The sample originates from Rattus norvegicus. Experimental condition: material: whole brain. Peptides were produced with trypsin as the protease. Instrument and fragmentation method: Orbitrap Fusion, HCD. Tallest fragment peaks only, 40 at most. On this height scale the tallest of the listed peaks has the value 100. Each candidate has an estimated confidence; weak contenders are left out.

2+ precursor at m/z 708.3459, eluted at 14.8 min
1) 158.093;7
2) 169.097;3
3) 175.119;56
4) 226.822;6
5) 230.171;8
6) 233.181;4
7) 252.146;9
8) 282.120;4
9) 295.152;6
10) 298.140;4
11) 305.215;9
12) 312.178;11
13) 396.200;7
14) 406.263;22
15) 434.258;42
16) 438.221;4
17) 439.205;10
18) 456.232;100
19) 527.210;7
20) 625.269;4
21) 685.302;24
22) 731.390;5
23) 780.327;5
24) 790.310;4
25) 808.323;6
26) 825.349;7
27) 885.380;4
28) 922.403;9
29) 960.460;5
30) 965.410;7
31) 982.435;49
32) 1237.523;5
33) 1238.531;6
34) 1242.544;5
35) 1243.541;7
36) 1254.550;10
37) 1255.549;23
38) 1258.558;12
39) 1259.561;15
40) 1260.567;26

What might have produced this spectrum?
(+304.21)-EPAEGGDGSHR
Posterior probability: 0.99
Runners-up: -

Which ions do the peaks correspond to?
y1 = 175.119 | y2 = 312.178 | y4 = 456.232 | y7 = 685.302 | y9 = 885.380 | y10 = 982.435 | b1 = 434.258 | b4 = 731.390 | b7 = 960.460 | y1-NH3 = 158.093 | y2-NH3 = 295.152 | y4-H2O = 438.221 | y4-NH3 = 439.205 | y10-NH3 = 965.410 | a1 = 406.263 | int(PA) = 169.097 | int(GSH) = 282.120 | int(PAE) = 298.140 | int(PAEGGD) = 527.210 | whole tag = 305.215

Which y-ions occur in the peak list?
y1, y2, y4, y7, y9 and y10.

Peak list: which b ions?
b1, b4 and b7.

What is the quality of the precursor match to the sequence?
A theoretical m/z of 708.3454 puts the error at +0.8 ppm.

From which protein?
Vesicle amine transport 1-like (Vat1l, M0R3N4), residues 23 to 33.